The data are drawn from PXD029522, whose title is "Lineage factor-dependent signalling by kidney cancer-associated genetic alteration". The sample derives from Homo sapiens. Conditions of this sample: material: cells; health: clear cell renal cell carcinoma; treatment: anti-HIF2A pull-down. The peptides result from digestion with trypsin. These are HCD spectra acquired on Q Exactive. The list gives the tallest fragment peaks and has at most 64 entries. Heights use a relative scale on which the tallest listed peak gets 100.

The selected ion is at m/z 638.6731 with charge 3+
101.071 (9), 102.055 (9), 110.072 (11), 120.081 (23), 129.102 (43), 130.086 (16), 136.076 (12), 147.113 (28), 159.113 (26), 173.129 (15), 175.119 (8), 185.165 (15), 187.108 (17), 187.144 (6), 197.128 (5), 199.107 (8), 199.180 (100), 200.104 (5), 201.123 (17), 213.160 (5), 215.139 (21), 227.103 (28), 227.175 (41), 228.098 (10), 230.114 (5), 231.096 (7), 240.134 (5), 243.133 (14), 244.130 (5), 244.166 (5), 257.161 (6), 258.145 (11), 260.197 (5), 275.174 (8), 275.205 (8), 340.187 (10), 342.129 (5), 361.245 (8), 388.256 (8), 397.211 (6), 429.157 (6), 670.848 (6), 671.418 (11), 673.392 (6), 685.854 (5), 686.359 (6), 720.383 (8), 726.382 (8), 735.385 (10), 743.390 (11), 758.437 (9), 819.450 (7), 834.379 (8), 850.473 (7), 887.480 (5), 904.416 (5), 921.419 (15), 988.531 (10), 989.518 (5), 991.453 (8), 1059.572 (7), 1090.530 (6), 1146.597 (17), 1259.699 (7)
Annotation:
- 147.11: y1
- 275.21: y2
- 671.42: y6
- 758.44: y7
- 887.48: y8
- 988.53: y9
- 1059.57: y10
- 1146.60: y11
- 1259.70: y12
- 743.39: y14^2
- 227.18: b2
- 129.10: y1-H2O
- 130.09: y1-NH3
- 187.11: y3-NH3^2
- 685.85: y13-H2O^2
- 686.36: y13-NH3^2
- 199.18: a2
- 340.19: int PEL
- 342.13: int DPE
- 397.21: int PLAD
- 102.06: immonium E
Match: LLSDPELSATESPLADKK
Reliability: very high
Modifications: none; Mass error: -1.0 ppm; Intensity explained: 47%; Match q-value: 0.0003; Source protein: Protein bicaudal C homolog 1 (BICC1, Q9H694); Species: Homo sapiens; Measured neutral mass: 1912.997 Da